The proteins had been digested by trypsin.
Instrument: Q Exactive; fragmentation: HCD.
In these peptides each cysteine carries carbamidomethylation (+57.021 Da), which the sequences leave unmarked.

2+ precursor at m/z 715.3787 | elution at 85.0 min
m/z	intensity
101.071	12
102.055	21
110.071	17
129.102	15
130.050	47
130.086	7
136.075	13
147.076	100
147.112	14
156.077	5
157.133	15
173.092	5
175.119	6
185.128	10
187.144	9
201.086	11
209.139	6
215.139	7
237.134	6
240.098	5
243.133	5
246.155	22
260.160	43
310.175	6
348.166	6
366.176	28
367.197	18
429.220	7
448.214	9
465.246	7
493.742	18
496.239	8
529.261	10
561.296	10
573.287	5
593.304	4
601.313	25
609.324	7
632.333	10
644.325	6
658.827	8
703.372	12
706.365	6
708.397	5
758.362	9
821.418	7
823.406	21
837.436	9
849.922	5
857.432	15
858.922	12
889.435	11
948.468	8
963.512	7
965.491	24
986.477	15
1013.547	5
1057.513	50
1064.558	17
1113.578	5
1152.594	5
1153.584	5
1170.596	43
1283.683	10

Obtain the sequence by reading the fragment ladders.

Since the precursor at m/z 715.3787 has charge 2+, its neutral mass is 1428.743 Da.

b ions in order from the N-terminus, measured from a proton (1.007):
b? 573.287: +572.280 = residues not identified by this step
b? 644.325: +71.038 = A
b? 758.362: +114.037 = N
b? 857.432: +99.070 = V
b? 986.477: +129.045 = E
b? 1057.513: +71.036 = A
b? 1170.596: +113.083 = L/I
b? 1283.683: +113.087 = L/I
Final b -> MH+ less water: 128.06 = Q

Putting the steps together: {572.280}ANVEALLQ. This is not a full sequence. Each L may be isoleucine.

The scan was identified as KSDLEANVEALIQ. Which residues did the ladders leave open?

572.280 Da is KSDLE, whose residues add up to 572.281.
The peptide's calculated mass is 1428.746 Da.

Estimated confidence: 99%
Matched peaks:
mz,ion
101.071,imm(Q)
102.055,imm(E)
130.050,y1-NH3
147.076,y1
157.133,internal-AL-CO
173.092,internal-EA-CO
185.128,internal-AL
201.086,internal-EA
243.133,y2-NH3
260.160,y2
429.220,b8 2+
493.742,b9 2+
529.261,b10 2+
573.287,b5
644.325,b6
758.362,b7
857.432,b8
986.477,b9
1057.513,b10
1152.594,b11-H2O
1170.596,b11
1283.683,b12